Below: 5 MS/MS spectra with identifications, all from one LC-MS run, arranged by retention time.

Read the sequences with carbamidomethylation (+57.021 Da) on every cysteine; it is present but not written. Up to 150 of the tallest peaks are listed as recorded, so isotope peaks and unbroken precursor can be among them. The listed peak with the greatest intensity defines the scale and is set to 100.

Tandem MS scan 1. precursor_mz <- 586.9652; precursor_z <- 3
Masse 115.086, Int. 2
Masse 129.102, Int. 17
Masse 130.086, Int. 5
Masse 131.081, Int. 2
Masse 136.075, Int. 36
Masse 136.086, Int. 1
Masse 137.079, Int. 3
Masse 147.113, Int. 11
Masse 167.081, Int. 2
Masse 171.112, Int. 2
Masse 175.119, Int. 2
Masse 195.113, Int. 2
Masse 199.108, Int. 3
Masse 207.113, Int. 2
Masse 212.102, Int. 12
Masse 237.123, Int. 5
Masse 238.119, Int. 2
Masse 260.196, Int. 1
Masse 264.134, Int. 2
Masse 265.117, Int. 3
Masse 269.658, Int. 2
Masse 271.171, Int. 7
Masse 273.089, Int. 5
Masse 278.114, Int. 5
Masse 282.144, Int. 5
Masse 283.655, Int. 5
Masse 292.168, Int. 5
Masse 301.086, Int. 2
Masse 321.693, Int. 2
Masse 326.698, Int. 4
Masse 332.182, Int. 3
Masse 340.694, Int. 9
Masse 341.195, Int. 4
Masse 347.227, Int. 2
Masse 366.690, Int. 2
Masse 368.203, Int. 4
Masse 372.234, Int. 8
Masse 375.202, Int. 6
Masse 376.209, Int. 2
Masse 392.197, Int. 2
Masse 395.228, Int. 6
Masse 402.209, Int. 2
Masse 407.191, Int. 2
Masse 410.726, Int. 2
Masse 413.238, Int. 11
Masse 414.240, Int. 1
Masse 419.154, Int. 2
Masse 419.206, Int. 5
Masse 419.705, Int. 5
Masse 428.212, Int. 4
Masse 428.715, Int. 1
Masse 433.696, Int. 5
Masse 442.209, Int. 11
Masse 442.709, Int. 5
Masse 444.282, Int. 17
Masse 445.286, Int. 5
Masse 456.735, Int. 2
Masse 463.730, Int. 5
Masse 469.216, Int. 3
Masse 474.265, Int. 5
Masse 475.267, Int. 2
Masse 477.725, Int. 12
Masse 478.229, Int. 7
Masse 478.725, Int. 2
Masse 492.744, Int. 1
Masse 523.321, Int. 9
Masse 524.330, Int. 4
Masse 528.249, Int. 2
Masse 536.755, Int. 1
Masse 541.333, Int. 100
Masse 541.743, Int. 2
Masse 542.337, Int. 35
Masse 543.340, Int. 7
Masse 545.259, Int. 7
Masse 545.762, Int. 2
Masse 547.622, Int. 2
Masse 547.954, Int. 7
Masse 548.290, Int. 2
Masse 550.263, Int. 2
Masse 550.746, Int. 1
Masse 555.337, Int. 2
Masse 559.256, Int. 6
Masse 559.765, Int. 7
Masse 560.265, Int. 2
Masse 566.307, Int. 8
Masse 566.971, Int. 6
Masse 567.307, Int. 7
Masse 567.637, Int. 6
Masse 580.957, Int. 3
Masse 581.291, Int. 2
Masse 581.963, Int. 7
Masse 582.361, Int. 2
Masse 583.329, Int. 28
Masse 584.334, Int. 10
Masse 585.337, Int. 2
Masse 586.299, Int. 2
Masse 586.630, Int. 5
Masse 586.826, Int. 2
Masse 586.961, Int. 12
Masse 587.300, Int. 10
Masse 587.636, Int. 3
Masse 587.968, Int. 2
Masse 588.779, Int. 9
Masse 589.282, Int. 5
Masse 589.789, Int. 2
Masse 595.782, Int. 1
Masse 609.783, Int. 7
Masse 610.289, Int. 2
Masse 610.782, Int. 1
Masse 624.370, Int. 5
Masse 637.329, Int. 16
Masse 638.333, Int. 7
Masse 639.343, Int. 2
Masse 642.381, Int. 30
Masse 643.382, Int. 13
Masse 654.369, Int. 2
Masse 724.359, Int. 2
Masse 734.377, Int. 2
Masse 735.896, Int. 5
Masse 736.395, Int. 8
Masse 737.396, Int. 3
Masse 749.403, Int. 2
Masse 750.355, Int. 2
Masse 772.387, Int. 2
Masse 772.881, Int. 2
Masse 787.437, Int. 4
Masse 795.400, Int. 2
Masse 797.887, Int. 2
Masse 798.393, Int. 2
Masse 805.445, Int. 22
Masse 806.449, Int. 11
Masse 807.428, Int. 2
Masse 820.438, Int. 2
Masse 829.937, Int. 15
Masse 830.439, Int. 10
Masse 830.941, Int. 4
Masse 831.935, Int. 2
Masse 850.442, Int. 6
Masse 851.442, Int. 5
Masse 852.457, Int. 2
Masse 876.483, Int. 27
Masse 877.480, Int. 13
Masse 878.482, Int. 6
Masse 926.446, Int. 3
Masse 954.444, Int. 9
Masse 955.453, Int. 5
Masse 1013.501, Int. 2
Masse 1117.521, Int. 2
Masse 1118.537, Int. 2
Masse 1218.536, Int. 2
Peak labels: 147.11 (y1), 260.20 (y2), 347.23 (y3), 444.28 (y4), 541.33 (y5), 271.17 (y5++), 642.38 (y6), 321.69 (y6++), 805.45 (y7), 876.48 (y8), 442.21 (b7++), 954.44 (b8), 477.73 (b8++), 1117.52 (b9), 559.26 (b9++), 609.78 (b10++), 750.36 (b13++), 129.10 (y1-H2O), 130.09 (y1-NH3), 523.32 (y5-H2O), 624.37 (y6-H2O), 787.44 (y7-H2O), 433.70 (b7-NH3++), 469.22 (b8-NH3++), 550.26 (b9-H2O++), 550.75 (b9-NH3++), 797.89 (b14-H2O++), 798.39 (b14-NH3++), 580.96 (precursor-H2O+++), 171.11 (internal TP-CO), 195.11 (internal PP), 199.11 (internal TP), 212.10 (internal PN), 237.12 (internal YT-CO), 264.13 (internal PPS-H2O), 265.12 (internal YT), 282.14 (internal PPS), 368.20 (internal RPN), 395.23 (internal PPSL), 136.08 (Imm-Y), 137.08 (Imm-Y M+1), 442.71 (b7++ M+1), 445.29 (y4 M+1), 478.23 (b8++ M+1), 542.34 (y5 M+1), 543.34 (y5 M+2), 581.29 (precursor-H2O+++ M+1), 610.29 (b10++ M+1), 643.38 (y6 M+1), 806.45 (y7 M+1), 877.48 (y8 M+1), 878.48 (y8 M+2), 955.45 (b8 M+1)
Assignment: [Carbamyl]-SKRPNPCAYTPPSLK [90%]
Calculated mass: 1757.8883 Da; Species: Homo sapiens

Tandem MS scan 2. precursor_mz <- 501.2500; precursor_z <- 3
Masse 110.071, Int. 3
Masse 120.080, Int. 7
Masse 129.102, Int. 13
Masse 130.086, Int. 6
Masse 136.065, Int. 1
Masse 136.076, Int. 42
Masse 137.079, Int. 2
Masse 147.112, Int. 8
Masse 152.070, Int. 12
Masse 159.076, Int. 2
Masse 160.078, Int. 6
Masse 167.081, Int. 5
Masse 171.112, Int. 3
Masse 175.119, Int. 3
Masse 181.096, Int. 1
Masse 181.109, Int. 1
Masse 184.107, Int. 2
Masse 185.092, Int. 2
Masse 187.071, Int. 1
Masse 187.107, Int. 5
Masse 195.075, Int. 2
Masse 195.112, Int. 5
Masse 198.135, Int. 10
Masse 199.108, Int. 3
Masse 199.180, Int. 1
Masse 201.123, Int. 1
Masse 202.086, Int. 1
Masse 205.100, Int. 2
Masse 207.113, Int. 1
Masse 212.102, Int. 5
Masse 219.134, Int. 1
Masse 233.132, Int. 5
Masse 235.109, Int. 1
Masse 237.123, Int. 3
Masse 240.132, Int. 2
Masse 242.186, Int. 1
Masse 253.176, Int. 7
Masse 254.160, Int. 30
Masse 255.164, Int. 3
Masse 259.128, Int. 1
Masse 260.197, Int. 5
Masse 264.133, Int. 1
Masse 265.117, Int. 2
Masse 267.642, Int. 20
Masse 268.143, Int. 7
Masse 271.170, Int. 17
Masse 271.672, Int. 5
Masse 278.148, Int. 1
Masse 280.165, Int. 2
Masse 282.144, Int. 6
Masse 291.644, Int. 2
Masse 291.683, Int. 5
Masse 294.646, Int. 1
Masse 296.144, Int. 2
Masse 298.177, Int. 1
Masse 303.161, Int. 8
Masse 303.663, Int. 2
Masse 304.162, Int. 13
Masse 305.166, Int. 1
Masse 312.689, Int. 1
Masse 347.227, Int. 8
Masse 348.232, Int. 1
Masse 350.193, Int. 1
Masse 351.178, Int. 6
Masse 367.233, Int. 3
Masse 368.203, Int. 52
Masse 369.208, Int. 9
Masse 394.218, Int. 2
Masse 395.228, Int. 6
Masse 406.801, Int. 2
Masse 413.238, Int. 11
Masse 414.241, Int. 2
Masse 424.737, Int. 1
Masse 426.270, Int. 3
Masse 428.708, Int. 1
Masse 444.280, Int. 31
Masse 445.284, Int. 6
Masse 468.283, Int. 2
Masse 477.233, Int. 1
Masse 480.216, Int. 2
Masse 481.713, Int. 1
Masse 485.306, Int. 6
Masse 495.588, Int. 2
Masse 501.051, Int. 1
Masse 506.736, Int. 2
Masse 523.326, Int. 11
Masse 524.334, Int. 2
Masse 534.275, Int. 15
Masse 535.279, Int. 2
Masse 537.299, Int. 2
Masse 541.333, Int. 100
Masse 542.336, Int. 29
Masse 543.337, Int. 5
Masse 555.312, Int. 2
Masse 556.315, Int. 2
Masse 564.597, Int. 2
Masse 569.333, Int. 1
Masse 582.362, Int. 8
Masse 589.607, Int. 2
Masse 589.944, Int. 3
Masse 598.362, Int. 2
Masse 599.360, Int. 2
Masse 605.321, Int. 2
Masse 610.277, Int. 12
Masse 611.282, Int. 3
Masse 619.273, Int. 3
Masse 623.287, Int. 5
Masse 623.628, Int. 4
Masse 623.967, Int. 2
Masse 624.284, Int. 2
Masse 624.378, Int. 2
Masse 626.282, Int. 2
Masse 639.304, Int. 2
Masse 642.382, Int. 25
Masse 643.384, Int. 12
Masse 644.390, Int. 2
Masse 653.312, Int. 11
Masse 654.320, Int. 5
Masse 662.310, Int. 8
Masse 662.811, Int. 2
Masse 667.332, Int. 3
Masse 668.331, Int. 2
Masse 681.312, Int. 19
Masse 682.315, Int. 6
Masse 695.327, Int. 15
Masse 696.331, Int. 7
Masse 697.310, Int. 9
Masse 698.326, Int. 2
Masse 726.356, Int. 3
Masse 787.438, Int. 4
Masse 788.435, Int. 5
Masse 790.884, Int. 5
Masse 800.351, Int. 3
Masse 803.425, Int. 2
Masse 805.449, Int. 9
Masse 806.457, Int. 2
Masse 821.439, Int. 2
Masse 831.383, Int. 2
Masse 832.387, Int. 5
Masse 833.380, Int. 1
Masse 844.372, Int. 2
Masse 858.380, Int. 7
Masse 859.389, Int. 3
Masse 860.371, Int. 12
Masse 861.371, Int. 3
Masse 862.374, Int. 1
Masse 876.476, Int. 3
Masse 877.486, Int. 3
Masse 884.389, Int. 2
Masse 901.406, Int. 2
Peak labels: 147.11 (y1), 260.20 (y2), 347.23 (y3), 444.28 (y4), 541.33 (y5), 271.17 (y5++), 642.38 (y6), 805.45 (y7), 876.48 (y8), 254.16 (b2), 697.31 (b6), 860.37 (b7), 129.10 (y1-H2O), 130.09 (y1-NH3), 242.19 (y2-H2O), 426.27 (y4-H2O), 523.33 (y5-H2O), 624.38 (y6-H2O), 312.69 (y6-H2O++), 787.44 (y7-H2O), 394.22 (y7-H2O++), 351.18 (b3-H2O), 167.08 (internal PS-H2O), 171.11 (internal TP-CO), 181.10 (internal TP-H2O), 185.09 (internal PS), 195.11 (internal PP), 199.11 (internal TP), 201.12 (internal SL), 207.11 (internal AY-CO), 235.11 (internal AY), 237.12 (internal YT-CO), 264.13 (internal PPS-H2O), 265.12 (internal YT), 280.17 (internal PSL-H2O), 282.14 (internal PPS), 298.18 (internal PSL), 395.23 (internal PPSL), 136.08 (Imm-Y), 137.08 (Imm-Y M+1), 255.16 (b2 M+1), 271.67 (y5++ M+1), 348.23 (y3 M+1), 445.28 (y4 M+1), 524.33 (y5-H2O M+1), 542.34 (y5 M+1), 543.34 (y5 M+2), 643.38 (y6 M+1), 644.39 (y6 M+2), 806.46 (y7 M+1), 861.37 (b7 M+1), 862.37 (b7 M+2), 877.49 (y8 M+1)
Assignment: RPN[Deamidated]PCAYTPPSLK [98%]
Calculated mass: 1500.7395 Da; Species: Homo sapiens

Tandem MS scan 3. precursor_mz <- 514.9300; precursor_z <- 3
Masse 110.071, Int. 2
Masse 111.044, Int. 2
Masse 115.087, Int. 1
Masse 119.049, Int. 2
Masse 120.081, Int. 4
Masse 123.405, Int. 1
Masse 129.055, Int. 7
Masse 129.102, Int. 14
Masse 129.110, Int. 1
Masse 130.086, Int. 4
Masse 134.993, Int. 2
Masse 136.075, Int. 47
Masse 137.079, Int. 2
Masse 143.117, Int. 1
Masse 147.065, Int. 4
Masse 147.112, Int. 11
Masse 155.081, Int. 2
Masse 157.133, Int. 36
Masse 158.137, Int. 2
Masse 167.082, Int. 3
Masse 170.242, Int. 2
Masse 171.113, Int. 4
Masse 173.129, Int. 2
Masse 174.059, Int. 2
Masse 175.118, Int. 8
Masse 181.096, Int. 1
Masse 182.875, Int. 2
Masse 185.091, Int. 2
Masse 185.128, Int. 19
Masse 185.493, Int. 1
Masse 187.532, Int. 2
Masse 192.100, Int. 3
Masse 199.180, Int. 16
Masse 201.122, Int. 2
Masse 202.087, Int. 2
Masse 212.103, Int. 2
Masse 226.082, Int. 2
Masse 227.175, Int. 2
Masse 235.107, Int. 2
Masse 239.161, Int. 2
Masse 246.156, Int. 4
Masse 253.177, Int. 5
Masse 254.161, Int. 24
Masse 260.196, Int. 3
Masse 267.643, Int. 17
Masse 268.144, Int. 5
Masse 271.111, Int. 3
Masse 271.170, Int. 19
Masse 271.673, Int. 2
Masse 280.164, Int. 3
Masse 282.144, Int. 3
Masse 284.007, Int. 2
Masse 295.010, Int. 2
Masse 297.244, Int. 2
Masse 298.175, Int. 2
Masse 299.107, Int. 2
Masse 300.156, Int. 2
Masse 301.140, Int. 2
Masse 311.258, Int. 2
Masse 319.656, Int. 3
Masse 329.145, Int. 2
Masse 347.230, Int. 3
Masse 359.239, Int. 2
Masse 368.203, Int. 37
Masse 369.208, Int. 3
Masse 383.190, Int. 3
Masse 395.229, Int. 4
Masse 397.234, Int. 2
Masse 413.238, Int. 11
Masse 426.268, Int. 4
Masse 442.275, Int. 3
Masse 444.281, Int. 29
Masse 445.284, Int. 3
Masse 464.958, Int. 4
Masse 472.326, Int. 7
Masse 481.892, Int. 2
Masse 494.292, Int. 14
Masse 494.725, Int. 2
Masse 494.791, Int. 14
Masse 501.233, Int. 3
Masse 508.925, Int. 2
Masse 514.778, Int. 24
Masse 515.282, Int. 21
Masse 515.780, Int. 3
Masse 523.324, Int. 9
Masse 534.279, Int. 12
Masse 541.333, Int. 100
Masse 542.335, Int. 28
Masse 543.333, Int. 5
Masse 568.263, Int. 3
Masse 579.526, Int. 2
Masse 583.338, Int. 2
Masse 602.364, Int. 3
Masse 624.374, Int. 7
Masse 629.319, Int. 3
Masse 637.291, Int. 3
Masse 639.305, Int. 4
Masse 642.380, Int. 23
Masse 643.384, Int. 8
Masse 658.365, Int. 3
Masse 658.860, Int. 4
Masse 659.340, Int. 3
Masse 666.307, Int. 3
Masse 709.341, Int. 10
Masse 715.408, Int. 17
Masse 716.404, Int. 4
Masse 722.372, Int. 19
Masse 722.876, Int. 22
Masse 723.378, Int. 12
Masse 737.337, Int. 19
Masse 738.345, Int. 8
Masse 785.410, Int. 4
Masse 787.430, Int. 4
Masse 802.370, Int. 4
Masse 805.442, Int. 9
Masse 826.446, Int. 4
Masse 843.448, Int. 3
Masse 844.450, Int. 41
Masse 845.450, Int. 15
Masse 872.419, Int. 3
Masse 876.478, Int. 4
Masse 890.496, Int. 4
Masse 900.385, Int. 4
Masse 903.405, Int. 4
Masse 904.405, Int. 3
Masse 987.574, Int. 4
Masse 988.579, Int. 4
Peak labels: 147.11 (y1), 260.20 (y2), 347.23 (y3), 444.28 (y4), 541.33 (y5), 271.17 (y5++), 642.38 (y6), 805.44 (y7), 876.48 (y8), 129.10 (y1-H2O), 130.09 (y1-NH3), 426.27 (y4-H2O), 523.32 (y5-H2O), 624.37 (y6-H2O), 787.43 (y7-H2O), 508.93 (precursor-H2O+++), 280.16 (internal PSL-H2O), 282.14 (internal PPS), 298.18 (internal PSL), 383.19 (internal TPPS), 395.23 (internal PPSL), 136.08 (Imm-Y), 137.08 (Imm-Y M+1), 271.67 (y5++ M+1), 445.28 (y4 M+1), 542.34 (y5 M+1), 643.38 (y6 M+1)
Assignment: [Acetyl]-RPNPCAYTPPSLK [99%]
Calculated mass: 1541.7660 Da; Species: Homo sapiens

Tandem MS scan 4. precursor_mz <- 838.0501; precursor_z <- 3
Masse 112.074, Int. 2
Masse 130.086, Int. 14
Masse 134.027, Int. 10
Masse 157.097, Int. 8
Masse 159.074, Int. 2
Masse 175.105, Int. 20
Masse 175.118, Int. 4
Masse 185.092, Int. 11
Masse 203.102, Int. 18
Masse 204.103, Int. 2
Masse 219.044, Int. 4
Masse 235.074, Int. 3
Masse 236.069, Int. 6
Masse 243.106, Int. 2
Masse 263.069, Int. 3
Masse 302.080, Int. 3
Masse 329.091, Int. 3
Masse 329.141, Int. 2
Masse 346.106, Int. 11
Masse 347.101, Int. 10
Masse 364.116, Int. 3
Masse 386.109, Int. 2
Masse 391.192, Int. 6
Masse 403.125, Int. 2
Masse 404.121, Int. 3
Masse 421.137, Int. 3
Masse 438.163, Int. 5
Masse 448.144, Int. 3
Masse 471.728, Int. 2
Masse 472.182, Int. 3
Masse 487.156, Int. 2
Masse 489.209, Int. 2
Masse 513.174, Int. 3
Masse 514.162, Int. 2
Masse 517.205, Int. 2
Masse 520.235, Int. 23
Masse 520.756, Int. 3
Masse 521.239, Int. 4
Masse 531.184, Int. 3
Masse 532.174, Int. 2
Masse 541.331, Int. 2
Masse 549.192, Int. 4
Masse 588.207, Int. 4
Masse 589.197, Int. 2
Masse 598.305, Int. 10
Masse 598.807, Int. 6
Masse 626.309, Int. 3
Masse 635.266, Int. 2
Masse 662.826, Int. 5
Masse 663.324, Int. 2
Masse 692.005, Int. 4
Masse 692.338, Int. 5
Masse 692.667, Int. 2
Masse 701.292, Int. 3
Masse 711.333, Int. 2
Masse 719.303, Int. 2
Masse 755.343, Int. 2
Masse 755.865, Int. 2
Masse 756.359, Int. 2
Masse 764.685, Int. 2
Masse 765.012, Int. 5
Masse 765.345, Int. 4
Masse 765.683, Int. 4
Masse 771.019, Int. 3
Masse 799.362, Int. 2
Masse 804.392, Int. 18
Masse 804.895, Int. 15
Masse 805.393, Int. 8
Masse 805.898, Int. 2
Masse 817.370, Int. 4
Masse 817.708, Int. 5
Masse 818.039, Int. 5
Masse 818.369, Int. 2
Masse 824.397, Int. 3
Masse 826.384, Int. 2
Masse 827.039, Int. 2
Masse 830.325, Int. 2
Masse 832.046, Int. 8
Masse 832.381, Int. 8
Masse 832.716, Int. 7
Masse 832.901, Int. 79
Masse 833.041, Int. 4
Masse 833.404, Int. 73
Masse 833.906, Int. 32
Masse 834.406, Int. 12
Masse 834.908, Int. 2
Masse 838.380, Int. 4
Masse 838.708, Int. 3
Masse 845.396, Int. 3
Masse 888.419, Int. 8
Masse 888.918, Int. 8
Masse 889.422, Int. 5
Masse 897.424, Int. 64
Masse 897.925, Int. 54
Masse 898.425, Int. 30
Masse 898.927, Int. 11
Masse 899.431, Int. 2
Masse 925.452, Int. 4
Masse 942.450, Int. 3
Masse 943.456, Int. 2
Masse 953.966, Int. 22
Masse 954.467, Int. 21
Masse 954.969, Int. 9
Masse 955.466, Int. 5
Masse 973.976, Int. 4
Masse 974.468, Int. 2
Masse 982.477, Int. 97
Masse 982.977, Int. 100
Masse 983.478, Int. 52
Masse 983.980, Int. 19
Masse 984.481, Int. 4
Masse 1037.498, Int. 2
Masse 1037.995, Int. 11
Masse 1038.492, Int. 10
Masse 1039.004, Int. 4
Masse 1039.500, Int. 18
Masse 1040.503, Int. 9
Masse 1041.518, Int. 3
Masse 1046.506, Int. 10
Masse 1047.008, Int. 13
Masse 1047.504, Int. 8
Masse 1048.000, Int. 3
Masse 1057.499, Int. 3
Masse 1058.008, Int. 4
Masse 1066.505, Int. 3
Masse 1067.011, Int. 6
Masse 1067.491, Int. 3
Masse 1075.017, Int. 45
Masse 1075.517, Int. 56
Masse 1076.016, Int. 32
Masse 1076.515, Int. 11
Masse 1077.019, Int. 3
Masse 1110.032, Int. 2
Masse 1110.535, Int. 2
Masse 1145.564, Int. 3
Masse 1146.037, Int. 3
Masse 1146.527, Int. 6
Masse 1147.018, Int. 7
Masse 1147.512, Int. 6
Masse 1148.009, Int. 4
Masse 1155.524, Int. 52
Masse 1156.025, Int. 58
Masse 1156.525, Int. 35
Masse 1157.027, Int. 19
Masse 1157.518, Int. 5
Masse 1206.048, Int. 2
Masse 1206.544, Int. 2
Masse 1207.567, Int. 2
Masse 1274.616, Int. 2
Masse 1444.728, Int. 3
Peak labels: 175.12 (y1), 391.19 (y3), 520.24 (y4), 635.27 (y5), 845.40 (y7), 942.45 (y8), 471.73 (y8++), 1039.50 (y9), 598.31 (y10++), 662.83 (y11++), 755.87 (y12++), 804.39 (y13++), 832.90 (y14++), 897.42 (y15++), 953.97 (y16++), 982.48 (y17++), 1155.52 (y20++), 1206.05 (y21++), 203.10 (b2), 549.19 (b5), 719.30 (b7), 824.40 (y14-NH3++), 888.42 (y15-H2O++), 1038.00 (y18-H2O++), 1066.51 (y19-H2O++), 1146.53 (y20-H2O++), 185.09 (b2-H2O), 531.18 (b5-H2O), 532.17 (b5-NH3), 588.21 (b6-H2O), 589.20 (b6-NH3), 701.29 (b7-H2O), 830.33 (b8-H2O), 175.11 (a2), 832.05 (precursor-H2O+++), 347.10 (internal CGQ[Deamidated]), 404.12 (internal CGQ[Deamidated]G), 204.10 (b2 M+1), 521.24 (y4 M+1), 598.81 (y10++ M+1), 663.32 (y11++ M+1), 804.90 (y13++ M+1), 805.39 (y13++ M+2), 805.90 (y13++ M+3), 832.38 (precursor-H2O+++ M+1), 832.72 (precursor-H2O+++ M+2), 833.40 (y14++ M+1), 833.91 (y14++ M+2), 834.41 (y14++ M+3), 888.92 (y15-H2O++ M+1), 889.42 (y15-H2O++ M+2), 897.93 (y15++ M+1), 898.43 (y15++ M+2), 898.93 (y15++ M+3), 943.46 (y8 M+1), 954.47 (y16++ M+1), 954.97 (y16++ M+2), 955.47 (y16++ M+3), 982.98 (y17++ M+1), 983.48 (y17++ M+2), 983.98 (y17++ M+3), 1038.49 (y18-H2O++ M+1), 1040.50 (y9 M+1), 1067.01 (y19-H2O++ M+1), 1156.03 (y20++ M+1), 1156.53 (y20++ M+2), 1157.03 (y20++ M+3), 1206.54 (y21++ M+1)
Assignment: TTCGQ[Deamidated]GLEGPWERPPPLDESER [99%]
Calculated mass: 2511.1336 Da; Species: Homo sapiens

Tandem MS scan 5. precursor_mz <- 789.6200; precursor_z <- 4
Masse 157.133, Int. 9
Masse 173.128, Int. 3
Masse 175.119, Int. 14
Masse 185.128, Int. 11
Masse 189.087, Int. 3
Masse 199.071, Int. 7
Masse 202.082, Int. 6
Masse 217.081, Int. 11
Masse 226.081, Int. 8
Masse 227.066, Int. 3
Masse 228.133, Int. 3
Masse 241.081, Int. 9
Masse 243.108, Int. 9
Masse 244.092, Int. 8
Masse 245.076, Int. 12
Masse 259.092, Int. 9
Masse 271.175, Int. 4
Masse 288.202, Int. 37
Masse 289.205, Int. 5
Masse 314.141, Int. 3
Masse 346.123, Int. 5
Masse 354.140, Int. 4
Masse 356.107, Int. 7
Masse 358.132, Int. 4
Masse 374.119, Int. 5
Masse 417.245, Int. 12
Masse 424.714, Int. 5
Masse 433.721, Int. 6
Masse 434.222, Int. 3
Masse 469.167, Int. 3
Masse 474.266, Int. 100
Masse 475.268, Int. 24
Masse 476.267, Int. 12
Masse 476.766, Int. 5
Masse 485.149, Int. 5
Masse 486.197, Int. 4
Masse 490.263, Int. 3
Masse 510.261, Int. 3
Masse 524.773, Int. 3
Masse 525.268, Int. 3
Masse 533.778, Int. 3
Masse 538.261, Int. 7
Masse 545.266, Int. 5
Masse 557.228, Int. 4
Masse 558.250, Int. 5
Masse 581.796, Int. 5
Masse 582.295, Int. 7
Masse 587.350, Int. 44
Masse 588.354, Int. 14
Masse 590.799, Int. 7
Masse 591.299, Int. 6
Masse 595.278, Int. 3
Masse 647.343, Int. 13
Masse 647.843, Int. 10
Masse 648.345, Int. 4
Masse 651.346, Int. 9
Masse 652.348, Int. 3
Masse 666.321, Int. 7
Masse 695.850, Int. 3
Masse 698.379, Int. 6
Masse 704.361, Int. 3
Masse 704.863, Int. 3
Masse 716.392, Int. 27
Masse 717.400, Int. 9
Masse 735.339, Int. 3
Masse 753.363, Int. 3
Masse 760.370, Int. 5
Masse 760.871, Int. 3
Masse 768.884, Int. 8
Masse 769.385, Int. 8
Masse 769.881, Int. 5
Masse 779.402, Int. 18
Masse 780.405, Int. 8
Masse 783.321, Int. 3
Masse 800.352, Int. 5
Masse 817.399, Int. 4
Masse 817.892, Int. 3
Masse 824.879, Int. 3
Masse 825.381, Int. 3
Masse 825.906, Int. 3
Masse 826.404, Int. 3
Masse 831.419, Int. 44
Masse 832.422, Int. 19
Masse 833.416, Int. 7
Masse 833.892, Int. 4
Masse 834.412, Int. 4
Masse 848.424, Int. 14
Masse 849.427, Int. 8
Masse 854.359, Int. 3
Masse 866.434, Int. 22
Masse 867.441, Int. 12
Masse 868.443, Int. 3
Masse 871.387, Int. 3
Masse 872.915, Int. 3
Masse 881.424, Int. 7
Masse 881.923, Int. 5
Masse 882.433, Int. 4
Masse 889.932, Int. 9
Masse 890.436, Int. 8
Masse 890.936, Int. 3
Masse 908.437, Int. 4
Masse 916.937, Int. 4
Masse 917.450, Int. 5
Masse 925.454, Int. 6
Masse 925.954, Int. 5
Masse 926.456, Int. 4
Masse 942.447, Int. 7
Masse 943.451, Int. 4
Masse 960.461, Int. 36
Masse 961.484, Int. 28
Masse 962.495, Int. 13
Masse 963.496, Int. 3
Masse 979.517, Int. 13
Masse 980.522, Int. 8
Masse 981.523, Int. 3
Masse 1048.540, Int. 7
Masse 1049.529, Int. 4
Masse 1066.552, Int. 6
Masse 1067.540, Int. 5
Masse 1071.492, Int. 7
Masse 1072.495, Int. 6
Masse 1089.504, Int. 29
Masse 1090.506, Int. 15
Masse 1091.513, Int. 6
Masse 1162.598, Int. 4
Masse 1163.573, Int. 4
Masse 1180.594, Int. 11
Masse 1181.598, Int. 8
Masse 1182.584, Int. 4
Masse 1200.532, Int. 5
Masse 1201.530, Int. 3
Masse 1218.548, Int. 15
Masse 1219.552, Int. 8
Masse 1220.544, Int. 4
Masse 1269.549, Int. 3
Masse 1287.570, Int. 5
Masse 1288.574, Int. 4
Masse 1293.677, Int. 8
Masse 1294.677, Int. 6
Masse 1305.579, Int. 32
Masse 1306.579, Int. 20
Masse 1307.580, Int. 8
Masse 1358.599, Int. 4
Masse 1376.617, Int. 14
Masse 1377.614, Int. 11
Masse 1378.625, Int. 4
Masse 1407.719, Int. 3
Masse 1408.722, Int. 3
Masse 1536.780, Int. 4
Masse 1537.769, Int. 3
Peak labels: 175.12 (y1), 288.20 (y2), 417.25 (y3), 474.27 (y4), 587.35 (y5), 716.39 (y6), 831.42 (y7), 960.46 (y8), 1089.50 (y9), 1218.55 (y10), 1305.58 (y11), 1376.62 (y12), 185.13 (b2), 538.26 (b5), 651.35 (b6), 779.40 (b7), 866.43 (b8), 433.72 (b8++), 979.52 (b9), 490.26 (b9++), 1066.55 (b10), 533.78 (b10++), 1180.59 (b11), 590.80 (b11++), 1293.68 (b12), 647.34 (b12++), 1407.72 (b13), 704.36 (b13++), 768.88 (b14++), 825.91 (b15++), 889.93 (b16++), 925.45 (b17++), 271.18 (y2-NH3), 698.38 (y6-H2O), 942.45 (y8-H2O), 1071.49 (y9-H2O), 1200.53 (y10-H2O), 1287.57 (y11-H2O), 1358.60 (y12-H2O), 848.42 (b8-H2O), 424.71 (b8-H2O++), 1048.54 (b10-H2O), 1049.53 (b10-NH3), 524.77 (b10-H2O++), 525.27 (b10-NH3++), 1163.57 (b11-NH3), 581.80 (b11-H2O++), 695.85 (b13-NH3++), 760.37 (b14-NH3++), 817.40 (b15-NH3++), 881.42 (b16-NH3++), 916.94 (b17-NH3++), 157.13 (a2), 189.09 (internal ES-CO), 199.07 (internal ES-H2O), 202.08 (internal SN), 217.08 (internal ES), 226.08 (internal NE-H2O), 227.07 (internal ED-H2O), 228.13 (internal NL), 241.08 (internal EE-H2O), 243.11 (internal NQ), 244.09 (internal NE), 245.08 (internal ED), 259.09 (internal EE), 346.12 (internal SEE), 354.14 (internal ESH), 356.11 (internal EED-H2O), 358.13 (internal NEN), 374.12 (internal EED), 289.21 (y2 M+1), 434.22 (b8++ M+1), 475.27 (y4 M+1), 476.27 (y4 M+2), 582.30 (b11-H2O++ M+1), 588.35 (y5 M+1), 591.30 (b11++ M+1), 647.84 (b12++ M+1), 648.35 (b12++ M+2), 652.35 (b6 M+1), 704.86 (b13++ M+1), 717.40 (y6 M+1), 760.87 (b14-NH3++ M+1), 769.39 (b14++ M+1), 769.88 (b14++ M+2), 780.41 (b7 M+1), 826.40 (b15++ M+1), 832.42 (y7 M+1), 849.43 (b8-H2O M+1), 867.44 (b8 M+1), 868.44 (b8 M+2), 881.92 (b16-NH3++ M+1), 890.44 (b16++ M+1), 890.94 (b16++ M+2), 925.95 (b17++ M+1), 926.46 (b17++ M+2), 943.45 (y8-H2O M+1), 980.52 (b9 M+1), 981.52 (b9 M+2), 1072.50 (y9-H2O M+1), 1090.51 (y9 M+1), 1091.51 (y9 M+2), 1181.60 (b11 M+1), 1201.53 (y10-H2O M+1), 1219.55 (y10 M+1), 1288.57 (y11-H2O M+1), 1294.68 (b12 M+1), 1306.58 (y11 M+1), 1307.58 (y11 M+2), 1377.61 (y12 M+1), 1378.63 (y12 M+2), 1408.72 (b13 M+1)
Assignment: IAESHLQSISNLNENQASEEEDELGELR picked at isotope +1 [85%]
Calculated mass: 3153.4698 Da; Species: Homo sapiens

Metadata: This sample is of Homo sapiens origin. Peptides were generated by digestion with trypsin. Which fragmentation method? HCD.